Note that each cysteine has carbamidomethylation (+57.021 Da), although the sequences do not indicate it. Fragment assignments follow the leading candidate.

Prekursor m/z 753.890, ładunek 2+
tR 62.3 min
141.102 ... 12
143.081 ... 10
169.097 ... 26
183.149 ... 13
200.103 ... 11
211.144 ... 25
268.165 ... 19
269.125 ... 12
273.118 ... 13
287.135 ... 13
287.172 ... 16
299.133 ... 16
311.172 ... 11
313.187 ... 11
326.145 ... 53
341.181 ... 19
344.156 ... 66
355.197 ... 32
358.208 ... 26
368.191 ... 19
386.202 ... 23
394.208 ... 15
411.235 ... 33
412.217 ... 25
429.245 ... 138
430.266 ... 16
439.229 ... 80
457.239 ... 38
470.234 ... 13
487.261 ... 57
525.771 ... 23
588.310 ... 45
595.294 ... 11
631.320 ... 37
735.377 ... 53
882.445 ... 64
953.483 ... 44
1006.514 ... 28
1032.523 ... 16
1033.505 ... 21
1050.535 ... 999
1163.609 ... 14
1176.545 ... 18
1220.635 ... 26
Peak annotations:
  487.261 y5
  588.310 y6 +T
  735.377 y7 +F
  882.445 y8 +F
  953.483 y9 +A
  1050.535 y10 +P
  525.771 y10++
  1163.609 y11 +I
  1220.635 y12 +G
  143.081 b2 +AA
  200.103 b3 +G
  287.135 b4 +S
  344.156 b5 +G
  457.239 b6 +I
  470.234 y5-NH3
  1032.523 y10-H2O
  1033.505 y10-NH3
  269.125 b4-H2O
  326.145 b5-H2O
  439.229 b6-H2O
  429.245 a6
  141.102 int PA-CO
  169.097 int PA
  183.149 int IP-CO
  211.144 int IP
  268.165 int GIP
  273.118 int AGSG
  355.197 int SGIP
Potential peptides:
1. AAGSGIPAFFTPTGGR - very high, 99%
Backbone bonds with an ion: 10 of 15; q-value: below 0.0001; Protein: Succinyl-CoA:3-ketoacid-coenzyme A transferase (SMACR_03604, A0A8S9A2P8); Residues: 180-195; Protein's organism: Sordaria macrospora; Precursor neutral mass: 1505.765 Da; Order not shown by the fragments: P12-R16

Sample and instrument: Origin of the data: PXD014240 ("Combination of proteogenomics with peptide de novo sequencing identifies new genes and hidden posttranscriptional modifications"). Sampled organism(s): Sordaria macrospora. Conditions of this sample: strain: R19027 (wild type); genotype: wild type; genome: PRJNA391581; material: mycelium; time: 7 days; medium: BMM liquid medium; method: trypsin digestion, pH 8. Digestion protease: trypsin.